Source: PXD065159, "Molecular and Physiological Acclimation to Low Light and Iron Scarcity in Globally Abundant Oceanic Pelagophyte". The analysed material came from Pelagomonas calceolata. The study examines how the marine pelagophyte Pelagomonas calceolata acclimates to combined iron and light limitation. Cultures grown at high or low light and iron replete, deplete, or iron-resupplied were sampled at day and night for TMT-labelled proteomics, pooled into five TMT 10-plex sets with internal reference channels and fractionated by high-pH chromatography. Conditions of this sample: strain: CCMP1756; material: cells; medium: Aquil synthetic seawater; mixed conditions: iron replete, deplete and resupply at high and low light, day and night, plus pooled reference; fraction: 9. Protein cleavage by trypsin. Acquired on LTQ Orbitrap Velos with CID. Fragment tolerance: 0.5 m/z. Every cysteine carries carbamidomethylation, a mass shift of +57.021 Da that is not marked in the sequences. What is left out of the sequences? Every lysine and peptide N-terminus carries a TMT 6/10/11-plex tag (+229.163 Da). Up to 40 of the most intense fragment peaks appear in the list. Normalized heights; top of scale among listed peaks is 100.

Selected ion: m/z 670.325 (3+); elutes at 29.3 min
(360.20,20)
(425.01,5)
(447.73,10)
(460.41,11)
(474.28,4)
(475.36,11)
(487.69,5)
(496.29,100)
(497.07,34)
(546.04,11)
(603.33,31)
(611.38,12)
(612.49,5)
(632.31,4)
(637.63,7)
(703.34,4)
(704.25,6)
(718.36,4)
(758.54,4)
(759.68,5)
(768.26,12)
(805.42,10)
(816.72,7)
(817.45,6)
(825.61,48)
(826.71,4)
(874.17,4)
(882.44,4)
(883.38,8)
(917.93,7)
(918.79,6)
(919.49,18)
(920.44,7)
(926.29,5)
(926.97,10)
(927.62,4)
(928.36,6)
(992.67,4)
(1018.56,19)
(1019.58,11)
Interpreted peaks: {"y3": 360.20, "y8++": 460.41, "y4": 475.36, "b7++": 496.29, "b8++": 546.04, "b4-NH3": 611.38, "b4-NH3 isotope": 612.49, "y6": 718.36, "b5-NH3": 758.54, "b12++": 768.26, "y7": 805.42, "b13++": 825.61, "b14++": 882.44, "b15++": 917.93, "y8": 919.49, "y8 isotope": 920.44, "y9": 1018.56, "y9 isotope": 1019.58}
Suggested sequence: GRGQFTDVNSNEDNAR
Assignment confidence: confident, 99%
Other contenders: none found
PTMs: only the fixed ones
Elemental formula: C78[13C]4H130N27[15N]O31
Share of listed intensity explained: 64%
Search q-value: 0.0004
Species: Pelagomonas calceolata
Observed mass: 2007.953 Da